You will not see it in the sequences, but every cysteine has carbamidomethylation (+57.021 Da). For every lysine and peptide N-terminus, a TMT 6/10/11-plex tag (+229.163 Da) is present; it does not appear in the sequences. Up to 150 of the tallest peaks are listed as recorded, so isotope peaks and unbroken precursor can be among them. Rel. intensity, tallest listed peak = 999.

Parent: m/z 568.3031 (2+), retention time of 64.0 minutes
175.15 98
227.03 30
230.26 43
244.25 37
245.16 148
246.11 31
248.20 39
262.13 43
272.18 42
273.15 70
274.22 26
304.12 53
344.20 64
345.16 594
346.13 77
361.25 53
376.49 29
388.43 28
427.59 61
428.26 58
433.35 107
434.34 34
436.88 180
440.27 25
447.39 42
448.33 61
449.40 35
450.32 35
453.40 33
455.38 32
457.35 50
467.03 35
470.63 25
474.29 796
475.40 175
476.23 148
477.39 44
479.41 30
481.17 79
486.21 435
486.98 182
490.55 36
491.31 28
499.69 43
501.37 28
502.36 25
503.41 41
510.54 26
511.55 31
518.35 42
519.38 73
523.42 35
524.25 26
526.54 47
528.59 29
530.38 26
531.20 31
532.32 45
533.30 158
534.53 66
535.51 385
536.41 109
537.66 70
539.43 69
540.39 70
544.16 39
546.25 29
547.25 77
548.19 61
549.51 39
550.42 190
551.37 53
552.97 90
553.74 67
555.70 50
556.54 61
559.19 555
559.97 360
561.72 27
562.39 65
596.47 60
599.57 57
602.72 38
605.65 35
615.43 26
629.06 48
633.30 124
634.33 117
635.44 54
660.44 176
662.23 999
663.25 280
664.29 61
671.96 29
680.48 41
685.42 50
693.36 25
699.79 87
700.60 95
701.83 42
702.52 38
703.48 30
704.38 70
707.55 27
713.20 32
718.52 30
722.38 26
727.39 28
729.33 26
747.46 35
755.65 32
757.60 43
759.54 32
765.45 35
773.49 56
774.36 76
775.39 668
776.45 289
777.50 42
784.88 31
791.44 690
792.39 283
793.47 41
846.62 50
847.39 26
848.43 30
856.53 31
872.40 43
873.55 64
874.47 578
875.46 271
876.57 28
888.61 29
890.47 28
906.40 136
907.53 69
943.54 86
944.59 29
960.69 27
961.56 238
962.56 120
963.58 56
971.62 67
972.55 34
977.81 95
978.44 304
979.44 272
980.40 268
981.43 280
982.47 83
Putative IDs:
1. DMGELVSR: 0.99
PTMs: only the fixed ones
Elemental formula: C44[13C]4H83N12[15N]O16S
Intensity explained: 47%
Precursor neutral mass: 1134.592 Da
Stretches of unproven order: none
Peak identities: 175.15 is y1, 245.16 is y2-NH3, 262.13 is y2, 345.16 is b1, 361.25 is y3, 474.29 is y4, 475.40 is y4 isotope, 476.23 is b2, 477.39 is b2 isotope, 533.30 is b3, 559.19 is parent-H2O++, 660.44 is y6, 662.23 is b4, 663.25 is b4 isotope, 775.39 is b5, 776.45 is b5 isotope, 791.44 is y7, 792.39 is y7 isotope, 874.47 is b6, 875.46 is b6 isotope, 943.54 is b7-H2O, 944.59 is b7-H2O isotope, 961.56 is b7, 962.56 is b7 isotope

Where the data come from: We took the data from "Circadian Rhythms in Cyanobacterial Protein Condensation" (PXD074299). Sample from Synechococcus elongatus PCC 7942 = FACHB-805. Experimental condition: strain: PCC 7942; time: dawn; extract: insoluble pellet fraction. The enzyme used for digestion was trypsin. The measurements used Orbitrap Fusion Lumos as the mass spectrometer and CID for fragmentation. MS2 resolution: low (0.5 m/z tolerance).